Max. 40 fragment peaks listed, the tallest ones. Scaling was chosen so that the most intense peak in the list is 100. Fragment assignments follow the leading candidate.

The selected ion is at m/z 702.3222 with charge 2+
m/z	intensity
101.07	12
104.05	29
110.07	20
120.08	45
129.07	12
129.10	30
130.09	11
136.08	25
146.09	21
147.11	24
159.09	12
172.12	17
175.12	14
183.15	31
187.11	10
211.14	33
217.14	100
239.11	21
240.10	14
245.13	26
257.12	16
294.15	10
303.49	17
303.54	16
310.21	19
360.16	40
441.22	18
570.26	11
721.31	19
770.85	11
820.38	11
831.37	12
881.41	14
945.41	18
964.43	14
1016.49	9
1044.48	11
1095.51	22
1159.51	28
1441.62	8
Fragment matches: 147.11 (y1), 294.15 (y2), 441.22 (y3), 570.26 (y4), 831.37 (y6), 945.41 (y7), 1044.48 (y8), 1159.51 (y9), 245.13 (b2), 360.16 (b3), 129.10 (y1-H2O), 130.09 (y1-NH3), 881.41 (y7-CH4SO), 1095.51 (y9-CH4SO), 217.14 (a2), 104.05 (immonium M), 120.08 (immonium F)
Candidate sequences:
#1 MLDVNNFEFM(+15.99)K | almost certain
Monoisotopic mass: 1402.6261 Da
Mass error: +2.7 ppm
Matched intensity: 54%
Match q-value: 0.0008
Residues the ladder does not order: M1-L2, N6-F7

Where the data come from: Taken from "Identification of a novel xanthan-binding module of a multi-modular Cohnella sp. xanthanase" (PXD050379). Sampled organism(s): Cohnella sp. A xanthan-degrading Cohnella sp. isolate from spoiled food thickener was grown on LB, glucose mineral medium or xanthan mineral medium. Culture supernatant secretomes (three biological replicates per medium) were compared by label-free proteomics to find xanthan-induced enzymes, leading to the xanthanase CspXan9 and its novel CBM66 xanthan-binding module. Conditions of this sample: strain: 56 VKM B-36720; genome: JAZDQE000000000; material: culture supernatant (secretome); extract: in-gel tryptic digest. Digestion was done with trypsin. For these measurements the instrument was Q Exactive HF and fragmentation was done by HCD.